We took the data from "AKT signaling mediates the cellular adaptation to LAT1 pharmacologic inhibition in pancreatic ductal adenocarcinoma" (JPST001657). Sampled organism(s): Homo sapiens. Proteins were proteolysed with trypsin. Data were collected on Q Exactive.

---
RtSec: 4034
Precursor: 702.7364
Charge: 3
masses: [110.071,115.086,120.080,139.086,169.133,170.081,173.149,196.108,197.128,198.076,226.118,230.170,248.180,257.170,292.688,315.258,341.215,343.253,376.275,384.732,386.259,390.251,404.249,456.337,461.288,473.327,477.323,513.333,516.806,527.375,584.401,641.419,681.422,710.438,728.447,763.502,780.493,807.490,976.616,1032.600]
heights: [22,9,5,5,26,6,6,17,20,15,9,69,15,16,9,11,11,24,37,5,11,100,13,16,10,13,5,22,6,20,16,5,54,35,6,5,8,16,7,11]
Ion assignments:
376.28: y1 +K[+229.1629]
513.33: y2 +H
257.17: y2(2+)
292.69: y3(2+) +A
681.42: y4 +P
341.22: y4(2+)
780.49: y5 +V
976.62: y7 +PV
343.25: b1 +[+229.1629]-L
456.34: b2 +L
527.38: b3 +A
584.40: b4 +G
641.42: b5 +G
710.44: b6-98
807.49: b7-98
1032.60: b9-98
315.26: a1
169.13: int. PV-28
197.13: int. PV
226.12: int. PQ
110.07: imm(H)
230.17: tag ion
Likeliest peptide: [+229.1629]-LLAGGS[+79.9663]PPQPVVPAHK[+229.1629]
Probability: 99%
Chemical formula: C88[13C]8H159N22[15N]2O26P | Calculated monoisotopic mass: 2105.1804 Da | Precursor mass error: +3.3 ppm | Cleavages seen: 11 of 15 | Species: Homo sapiens | Neutral mass: 2105.187 Da | Termini: one end was not made by the enzyme